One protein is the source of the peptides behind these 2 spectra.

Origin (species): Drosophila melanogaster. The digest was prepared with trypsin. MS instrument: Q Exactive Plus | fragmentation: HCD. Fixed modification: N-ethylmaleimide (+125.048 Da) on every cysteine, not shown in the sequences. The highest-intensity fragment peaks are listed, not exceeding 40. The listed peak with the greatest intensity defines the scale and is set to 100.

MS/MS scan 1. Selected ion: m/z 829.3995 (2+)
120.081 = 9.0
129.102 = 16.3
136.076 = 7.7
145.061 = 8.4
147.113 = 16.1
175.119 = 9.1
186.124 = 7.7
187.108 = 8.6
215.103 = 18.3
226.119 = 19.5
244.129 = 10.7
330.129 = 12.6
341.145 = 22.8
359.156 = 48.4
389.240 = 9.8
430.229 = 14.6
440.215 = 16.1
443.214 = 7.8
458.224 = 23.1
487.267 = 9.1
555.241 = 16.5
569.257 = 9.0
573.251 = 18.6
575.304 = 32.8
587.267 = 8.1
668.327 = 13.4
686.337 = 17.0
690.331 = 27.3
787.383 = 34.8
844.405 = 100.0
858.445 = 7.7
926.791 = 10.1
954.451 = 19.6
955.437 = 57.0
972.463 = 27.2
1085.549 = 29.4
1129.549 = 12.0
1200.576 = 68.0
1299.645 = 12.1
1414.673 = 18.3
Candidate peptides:
#1 GSVDVDIQGPN(deam)GEIEK, probability 99%
Peak labels: {"147.113": "y1", "389.240": "y3", "575.304": "y5", "690.331": "y6", "787.383": "y7", "844.405": "y8", "972.463": "y9", "1085.549": "y10", "1200.576": "y11", "1299.645": "y12", "1414.673": "y13", "145.061": "b2", "244.129": "b3", "359.156": "b4", "458.224": "b5", "573.251": "b6", "686.337": "b7", "129.102": "y1-18", "954.451": "y9-18", "955.437": "y9-17", "226.119": "b3-18", "341.145": "b4-18", "440.215": "b5-18", "555.241": "b6-18", "668.327": "b7-18", "430.229": "a5", "187.108": "int(SV)", "215.103": "int(VD)", "330.129": "int(DVD)", "443.214": "int(DVDI)"}

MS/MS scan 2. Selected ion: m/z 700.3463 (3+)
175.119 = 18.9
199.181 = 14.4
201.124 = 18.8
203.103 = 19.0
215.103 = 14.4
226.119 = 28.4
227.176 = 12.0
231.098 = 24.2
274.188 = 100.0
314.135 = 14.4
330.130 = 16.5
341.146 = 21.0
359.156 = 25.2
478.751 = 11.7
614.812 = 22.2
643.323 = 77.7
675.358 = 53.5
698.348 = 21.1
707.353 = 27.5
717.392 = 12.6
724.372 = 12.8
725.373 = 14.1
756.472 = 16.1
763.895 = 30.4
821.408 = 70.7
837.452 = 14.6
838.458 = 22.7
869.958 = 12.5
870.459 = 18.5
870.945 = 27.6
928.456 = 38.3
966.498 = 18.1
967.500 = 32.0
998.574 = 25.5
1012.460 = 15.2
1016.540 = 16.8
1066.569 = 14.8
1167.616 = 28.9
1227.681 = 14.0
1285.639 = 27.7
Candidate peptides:
#1 GSVDVDIQGPN(deam)GEIEKADVR, probability 95%
Peak labels: {"175.119": "y1", "274.188": "y2", "717.392": "y6", "1016.540": "y9", "614.812": "y11^2+", "1285.639": "y12", "643.323": "y12^2+", "707.353": "y13^2+", "763.895": "y14^2+", "821.408": "y15^2+", "870.945": "y16^2+", "928.456": "y17^2+", "359.156": "b4", "698.348": "y13-18^2+", "226.119": "b3-18", "341.146": "b4-18", "215.103": "int(VD)", "330.130": "int(DVD)"}

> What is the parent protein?
Filamin-A (cher, Q9VEN1).